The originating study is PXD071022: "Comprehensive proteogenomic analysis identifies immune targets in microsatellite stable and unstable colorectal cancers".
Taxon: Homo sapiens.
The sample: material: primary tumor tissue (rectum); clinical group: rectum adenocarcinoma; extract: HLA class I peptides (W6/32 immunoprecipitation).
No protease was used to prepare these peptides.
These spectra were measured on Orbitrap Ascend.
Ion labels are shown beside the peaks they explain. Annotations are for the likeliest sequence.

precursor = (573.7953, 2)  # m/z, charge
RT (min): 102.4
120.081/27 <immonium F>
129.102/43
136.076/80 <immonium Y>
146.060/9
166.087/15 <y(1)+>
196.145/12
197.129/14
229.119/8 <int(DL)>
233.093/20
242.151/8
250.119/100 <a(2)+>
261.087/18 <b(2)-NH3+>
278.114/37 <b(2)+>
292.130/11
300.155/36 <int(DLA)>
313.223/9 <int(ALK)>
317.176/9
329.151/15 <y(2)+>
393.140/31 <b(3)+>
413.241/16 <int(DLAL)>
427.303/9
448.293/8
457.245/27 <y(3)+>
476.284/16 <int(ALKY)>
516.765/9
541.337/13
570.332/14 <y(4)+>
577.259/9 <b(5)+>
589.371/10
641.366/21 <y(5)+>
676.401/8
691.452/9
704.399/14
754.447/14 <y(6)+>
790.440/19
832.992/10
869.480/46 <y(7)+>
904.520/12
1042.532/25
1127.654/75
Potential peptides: {"NYDLALKYF": "99%"}
PTMs: none
Elemental formula: C56H79N11O15
Precursor mass error: +0.3 ppm
Backbone bonds with an ion: 7 of 8
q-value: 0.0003
Source protein: Protein sel-1 homolog 1 (SEL1L, Q9UBV2)
Species: Homo sapiens
Observed mass: 1145.576 Da
Residues the ladder does not order: N1-Y2